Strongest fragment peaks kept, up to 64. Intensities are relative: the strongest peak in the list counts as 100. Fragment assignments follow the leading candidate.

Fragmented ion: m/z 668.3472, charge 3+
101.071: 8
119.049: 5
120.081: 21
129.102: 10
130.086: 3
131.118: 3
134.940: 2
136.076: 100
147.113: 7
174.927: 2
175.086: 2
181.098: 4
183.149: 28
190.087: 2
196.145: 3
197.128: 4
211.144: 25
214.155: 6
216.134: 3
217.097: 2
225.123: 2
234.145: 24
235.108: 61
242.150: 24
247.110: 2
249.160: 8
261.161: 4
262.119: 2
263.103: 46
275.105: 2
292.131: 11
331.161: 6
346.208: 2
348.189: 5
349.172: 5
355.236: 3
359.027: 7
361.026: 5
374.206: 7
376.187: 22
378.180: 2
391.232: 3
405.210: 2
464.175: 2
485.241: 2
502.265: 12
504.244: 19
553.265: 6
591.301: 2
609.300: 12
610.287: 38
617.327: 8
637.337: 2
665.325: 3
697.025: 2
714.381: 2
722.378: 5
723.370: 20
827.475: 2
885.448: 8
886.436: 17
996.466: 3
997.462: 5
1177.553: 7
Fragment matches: y1 147.11, y2 234.15, y3 348.19, y6 609.30, y7 722.38, y8 885.45, b2 263.10, b3 376.19, b4 504.24, b5 617.33, b6 714.38, b7 827.48, y1-H2O 129.10, y1-NH3 130.09, y2-H2O 216.13, y3-NH3 331.16, a2 235.11, IP-CO internal 183.15, IP internal 211.14, LQ-CO internal 214.16, LQ internal 242.15, FL internal 261.16, FN internal 262.12, YQ internal 292.13, LQI internal 355.24, PLY internal 374.21, LYQ internal 405.21, PLYQ internal 502.27, PLYQY internal 665.33, imm(Q) 101.07, imm(F) 120.08, imm(Y) 136.08
Leading candidate: DFLQIPLYQYLGGFNSK [0.99]
Chemical formula: C96H139N21O26; Calculated mass: 2002.0200 Da; Mass error: -0.1 ppm; Intensity explained: 75%; Bonds covered: 12 of 16; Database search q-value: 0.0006; Taxon: Bacillus subtilis; Measured neutral mass: 2002.020 Da; Specificity: one end was not made by the enzyme; Order taken from the database: D1-F2, Y8-Q9, G12-F14

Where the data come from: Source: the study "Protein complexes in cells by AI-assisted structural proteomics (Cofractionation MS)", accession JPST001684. Species sampled: Bacillus subtilis subsp. subtilis str. 168. Sample details: strain: 168. Proteolysis was carried out with trypsin. Spectra were acquired on Q Exactive.